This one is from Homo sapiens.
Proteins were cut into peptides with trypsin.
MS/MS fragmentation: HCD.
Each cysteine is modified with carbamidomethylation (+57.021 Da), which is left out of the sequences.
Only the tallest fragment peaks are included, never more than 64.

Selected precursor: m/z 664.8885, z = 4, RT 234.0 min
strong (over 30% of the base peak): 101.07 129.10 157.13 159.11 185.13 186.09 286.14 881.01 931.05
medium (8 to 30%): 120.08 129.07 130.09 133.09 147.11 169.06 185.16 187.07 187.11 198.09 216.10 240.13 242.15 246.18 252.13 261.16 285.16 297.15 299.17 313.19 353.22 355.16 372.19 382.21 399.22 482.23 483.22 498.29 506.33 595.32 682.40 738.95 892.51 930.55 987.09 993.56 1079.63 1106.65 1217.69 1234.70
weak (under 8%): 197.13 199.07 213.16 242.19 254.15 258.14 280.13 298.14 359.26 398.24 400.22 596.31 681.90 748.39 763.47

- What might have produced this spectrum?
  1. ALQSVGQIVGEVLKQLTEEKFIVK [99%]

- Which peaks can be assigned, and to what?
  y_1	147.11
y_2	246.18
y_3	359.26
y_4	506.33
y_6	763.47
y_7	892.51
y_8	993.56
y_9	1106.65
y_10	1234.70
y_11++	681.90
y_15++	881.01
y_16++	930.55
y_17++	987.09
y_19++	1079.63
b_2	185.13
b_3	313.19
b_4	400.22
y_1-H2O	129.10
y_1-NH3	130.09
b_4-H2O	382.21
a_2	157.13
int(VGQ)	285.16
int(VGE)	286.14
int(GQI)	299.17
int(QSVG)	372.19
int(VGQI)	398.24
int(IVGE)	399.22
immonium Q	101.07
immonium F	120.08
y_11++ 13C	682.40
y_16++ 13C	931.05